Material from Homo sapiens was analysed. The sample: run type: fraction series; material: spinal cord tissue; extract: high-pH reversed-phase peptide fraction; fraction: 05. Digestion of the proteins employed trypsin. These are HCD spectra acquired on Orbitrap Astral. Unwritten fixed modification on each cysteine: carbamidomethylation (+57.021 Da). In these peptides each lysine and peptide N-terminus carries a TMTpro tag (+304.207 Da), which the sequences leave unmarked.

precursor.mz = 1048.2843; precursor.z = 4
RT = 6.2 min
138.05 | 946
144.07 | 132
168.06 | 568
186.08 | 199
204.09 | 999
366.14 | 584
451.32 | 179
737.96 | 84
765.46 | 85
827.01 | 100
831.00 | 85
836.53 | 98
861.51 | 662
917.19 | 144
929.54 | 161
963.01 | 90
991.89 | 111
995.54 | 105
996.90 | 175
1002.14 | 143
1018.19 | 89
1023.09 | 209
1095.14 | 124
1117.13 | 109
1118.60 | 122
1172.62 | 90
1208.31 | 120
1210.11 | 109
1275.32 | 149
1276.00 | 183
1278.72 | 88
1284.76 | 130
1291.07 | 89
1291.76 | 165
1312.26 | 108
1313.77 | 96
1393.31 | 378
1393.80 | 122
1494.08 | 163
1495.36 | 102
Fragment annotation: 138.05 (HexNAc fragment oxonium); 144.07 (HexNAc fragment oxonium); 168.06 (HexNAc-2H2O oxonium); 186.08 (HexNAc-H2O oxonium); 204.09 (HexNAc oxonium); 366.14 (HexHexNAc oxonium); 451.32 (y1); 737.96 (b8^2+); 836.53 (b10-NH3^2+); 861.51 (Y0^3+); 995.54 (y6); 996.90 (Y2^3+); 1291.76 (Y0^2+); 1393.31 (Y1^2+)
Suggested sequence: KIPAIN(+1606.59)QTITEANEK at M+1 [0.90]
Modified residues: an N-glycan of composition HexNAc4Hex4Fuc1 on N6; Calculated mass: 4188.1128 Da; Intensity explained: 63%; Cleavages seen: 3 of 14; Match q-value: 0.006; Source protein: Laminin subunit gamma-1 (LAMC1, P11047); Neutral mass: 4189.108 Da (M+1 peak); Residues the ladder does not order: K1-T8, T10-E14